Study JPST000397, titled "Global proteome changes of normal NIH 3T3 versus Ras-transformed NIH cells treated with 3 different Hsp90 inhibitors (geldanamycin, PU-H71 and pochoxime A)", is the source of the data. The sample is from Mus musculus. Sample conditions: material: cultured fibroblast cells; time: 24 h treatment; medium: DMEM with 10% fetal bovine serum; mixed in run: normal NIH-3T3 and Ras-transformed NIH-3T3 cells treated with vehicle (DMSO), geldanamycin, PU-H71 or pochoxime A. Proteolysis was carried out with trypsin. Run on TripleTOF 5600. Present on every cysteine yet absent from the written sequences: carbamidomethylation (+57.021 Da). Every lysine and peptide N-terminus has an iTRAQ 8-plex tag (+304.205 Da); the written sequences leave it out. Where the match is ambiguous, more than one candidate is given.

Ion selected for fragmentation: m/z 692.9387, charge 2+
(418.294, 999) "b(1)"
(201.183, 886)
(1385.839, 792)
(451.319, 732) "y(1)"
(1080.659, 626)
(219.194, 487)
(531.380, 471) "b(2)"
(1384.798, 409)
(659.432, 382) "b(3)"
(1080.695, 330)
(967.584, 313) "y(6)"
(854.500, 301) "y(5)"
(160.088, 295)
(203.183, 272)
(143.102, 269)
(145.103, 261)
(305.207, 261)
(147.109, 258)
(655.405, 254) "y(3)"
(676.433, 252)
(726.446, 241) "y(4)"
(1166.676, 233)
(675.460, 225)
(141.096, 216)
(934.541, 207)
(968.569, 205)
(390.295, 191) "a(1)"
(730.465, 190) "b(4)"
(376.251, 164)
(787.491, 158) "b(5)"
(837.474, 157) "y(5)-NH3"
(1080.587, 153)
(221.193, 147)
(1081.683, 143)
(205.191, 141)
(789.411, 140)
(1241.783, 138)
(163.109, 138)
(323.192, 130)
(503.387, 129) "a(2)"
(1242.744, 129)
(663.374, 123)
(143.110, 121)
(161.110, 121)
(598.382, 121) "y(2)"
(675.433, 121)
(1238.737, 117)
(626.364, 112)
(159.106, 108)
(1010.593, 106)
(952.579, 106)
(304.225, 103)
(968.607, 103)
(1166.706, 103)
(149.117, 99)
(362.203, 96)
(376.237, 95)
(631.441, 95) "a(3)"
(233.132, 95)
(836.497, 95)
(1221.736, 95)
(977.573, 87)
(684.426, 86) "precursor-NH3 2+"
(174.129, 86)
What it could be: {"ILQAGFK": "99%"}
Modified residues: only the fixed ones | Monoisotopic mass: 1383.8699 Da | Error: -5.1 ppm | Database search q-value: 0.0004 | Organism: Mus musculus | Precursor neutral mass: 1383.863 Da